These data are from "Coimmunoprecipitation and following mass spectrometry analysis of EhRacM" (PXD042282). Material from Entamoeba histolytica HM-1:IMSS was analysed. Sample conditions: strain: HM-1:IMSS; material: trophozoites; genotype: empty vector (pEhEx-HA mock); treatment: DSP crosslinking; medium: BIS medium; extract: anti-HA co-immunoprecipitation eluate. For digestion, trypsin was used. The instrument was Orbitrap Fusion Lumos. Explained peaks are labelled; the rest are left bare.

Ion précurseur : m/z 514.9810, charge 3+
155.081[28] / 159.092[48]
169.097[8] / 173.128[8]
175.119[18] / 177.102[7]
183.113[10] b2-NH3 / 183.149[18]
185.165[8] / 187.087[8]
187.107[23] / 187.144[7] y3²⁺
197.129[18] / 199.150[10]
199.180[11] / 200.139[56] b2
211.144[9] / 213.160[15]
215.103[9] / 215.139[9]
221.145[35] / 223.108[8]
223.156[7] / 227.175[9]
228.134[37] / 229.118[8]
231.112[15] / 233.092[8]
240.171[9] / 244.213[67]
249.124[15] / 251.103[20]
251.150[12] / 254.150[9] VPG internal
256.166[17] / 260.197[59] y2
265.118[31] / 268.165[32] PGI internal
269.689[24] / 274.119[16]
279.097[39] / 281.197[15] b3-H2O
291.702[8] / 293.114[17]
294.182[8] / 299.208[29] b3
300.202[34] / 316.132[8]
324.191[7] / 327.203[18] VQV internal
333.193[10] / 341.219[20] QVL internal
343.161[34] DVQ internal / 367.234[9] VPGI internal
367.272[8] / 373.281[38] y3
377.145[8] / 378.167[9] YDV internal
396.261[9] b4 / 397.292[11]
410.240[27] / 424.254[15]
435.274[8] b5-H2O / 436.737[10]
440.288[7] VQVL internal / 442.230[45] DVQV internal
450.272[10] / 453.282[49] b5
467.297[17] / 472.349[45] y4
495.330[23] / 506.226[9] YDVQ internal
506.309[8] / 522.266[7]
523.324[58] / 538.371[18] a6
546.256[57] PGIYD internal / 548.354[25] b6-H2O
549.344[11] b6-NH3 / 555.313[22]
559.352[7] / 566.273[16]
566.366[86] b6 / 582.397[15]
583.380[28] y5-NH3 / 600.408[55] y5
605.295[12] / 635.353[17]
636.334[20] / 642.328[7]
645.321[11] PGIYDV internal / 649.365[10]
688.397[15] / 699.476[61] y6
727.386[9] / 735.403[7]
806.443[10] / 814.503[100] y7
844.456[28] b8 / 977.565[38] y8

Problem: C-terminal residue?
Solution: K = lysine.

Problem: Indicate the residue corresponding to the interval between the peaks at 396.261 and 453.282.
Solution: The step is 57.021; glycine (G) has residue mass 57.021 and matches it.

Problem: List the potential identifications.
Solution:
#1 AKVPGIYDVQVLLK, 99%

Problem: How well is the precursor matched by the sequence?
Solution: Referenced to the computed m/z of 514.9800, the error is +2.0 ppm.

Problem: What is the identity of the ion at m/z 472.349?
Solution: The identity of the m/z 472.349 peak is y4: the last 4 residues (VLLK), charge 1+.